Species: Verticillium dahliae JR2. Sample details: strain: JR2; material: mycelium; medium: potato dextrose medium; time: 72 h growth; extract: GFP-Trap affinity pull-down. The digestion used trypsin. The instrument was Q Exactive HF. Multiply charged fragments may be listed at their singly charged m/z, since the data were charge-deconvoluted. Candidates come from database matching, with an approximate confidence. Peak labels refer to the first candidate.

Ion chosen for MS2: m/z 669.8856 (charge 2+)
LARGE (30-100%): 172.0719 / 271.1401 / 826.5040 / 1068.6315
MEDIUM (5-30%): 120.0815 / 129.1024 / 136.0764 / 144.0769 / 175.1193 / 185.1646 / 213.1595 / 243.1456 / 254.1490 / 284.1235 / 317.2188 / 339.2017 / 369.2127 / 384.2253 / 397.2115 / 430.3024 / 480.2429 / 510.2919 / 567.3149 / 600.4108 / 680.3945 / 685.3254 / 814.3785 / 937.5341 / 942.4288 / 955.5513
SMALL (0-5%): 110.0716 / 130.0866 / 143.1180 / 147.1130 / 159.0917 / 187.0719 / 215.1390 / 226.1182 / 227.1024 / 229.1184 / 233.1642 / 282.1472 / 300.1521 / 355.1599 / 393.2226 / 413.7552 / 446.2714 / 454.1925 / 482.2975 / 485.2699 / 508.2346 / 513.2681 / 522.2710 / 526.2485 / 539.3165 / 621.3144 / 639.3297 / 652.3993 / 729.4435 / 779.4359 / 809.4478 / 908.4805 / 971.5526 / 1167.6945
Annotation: 129.10 -> y1-H2O, 130.09 -> y1-NH3, 144.08 -> a2, 147.11 -> y1, 172.07 -> b2, 185.16 -> internal VL-CO, 187.07 -> internal EG, 213.16 -> internal VL, 227.10 -> internal EP, 243.15 -> a3, 271.14 -> b3, 284.12 -> internal PEG, 317.22 -> y3, 384.23 -> b4, 397.21 -> internal PEGI, 413.76 -> y8++, 430.30 -> y4, 485.27 -> a5, 510.29 -> internal PEGII, 513.27 -> b5, 567.31 -> internal PEGIIG, 600.41 -> y6, 826.50 -> y8, 937.53 -> y9-H2O, 955.55 -> y9, 1068.63 -> y10, 1167.69 -> y11
Best candidate: (+57.02)-GGVLEPEGIIGIK
Conf.: 75%
Competing matches: other [25%]